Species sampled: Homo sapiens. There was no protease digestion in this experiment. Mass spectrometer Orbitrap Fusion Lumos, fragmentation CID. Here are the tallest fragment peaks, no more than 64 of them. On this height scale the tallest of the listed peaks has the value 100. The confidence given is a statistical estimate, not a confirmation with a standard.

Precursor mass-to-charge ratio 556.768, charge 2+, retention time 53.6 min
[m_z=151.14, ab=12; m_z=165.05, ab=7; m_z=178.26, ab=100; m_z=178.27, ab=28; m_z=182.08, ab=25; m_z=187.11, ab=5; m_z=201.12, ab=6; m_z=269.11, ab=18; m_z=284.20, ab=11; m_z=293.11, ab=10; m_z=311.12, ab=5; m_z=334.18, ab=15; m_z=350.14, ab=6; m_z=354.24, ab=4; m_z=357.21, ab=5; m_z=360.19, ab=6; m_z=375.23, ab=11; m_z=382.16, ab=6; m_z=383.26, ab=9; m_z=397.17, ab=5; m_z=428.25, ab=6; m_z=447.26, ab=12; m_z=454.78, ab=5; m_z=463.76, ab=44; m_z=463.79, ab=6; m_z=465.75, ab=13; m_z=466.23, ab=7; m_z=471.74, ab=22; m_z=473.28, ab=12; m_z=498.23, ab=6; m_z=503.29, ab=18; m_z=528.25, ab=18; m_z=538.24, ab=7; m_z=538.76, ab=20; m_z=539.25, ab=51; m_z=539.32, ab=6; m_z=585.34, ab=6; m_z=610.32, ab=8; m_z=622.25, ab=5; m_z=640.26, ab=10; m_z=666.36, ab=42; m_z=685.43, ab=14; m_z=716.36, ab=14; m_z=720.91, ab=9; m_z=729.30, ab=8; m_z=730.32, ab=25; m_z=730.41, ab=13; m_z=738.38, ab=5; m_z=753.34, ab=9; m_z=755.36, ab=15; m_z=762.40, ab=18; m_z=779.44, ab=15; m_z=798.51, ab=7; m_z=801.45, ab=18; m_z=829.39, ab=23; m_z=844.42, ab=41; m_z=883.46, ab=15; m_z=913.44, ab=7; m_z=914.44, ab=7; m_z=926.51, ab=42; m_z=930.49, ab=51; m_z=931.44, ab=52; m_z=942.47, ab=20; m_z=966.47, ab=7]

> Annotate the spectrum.
182.08 -> y1 | 269.11 -> y2 | 397.17 -> y3 | 640.26 -> y6 | 753.34 -> y7 | 360.19 -> b3 | 473.28 -> b4 | 716.36 -> b7 | 844.42 -> b8 | 931.44 -> b9 | 622.25 -> y6-18 | 913.44 -> b9-18 | 334.18 -> YLG internal | 914.44 -> b9-18 13C

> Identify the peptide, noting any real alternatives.
VPYLGGEQSY [confident]
Further peaks fit a co-eluting peptide: DIKPYIAEY, charge 2, m/z 556.29; its peaks: 311.12 -> y2 | 357.21 -> b3 | 382.16 -> y3 | 730.41 -> b6 | 755.36 -> y6 | 801.45 -> b7 | 883.46 -> y7 | 930.49 -> b8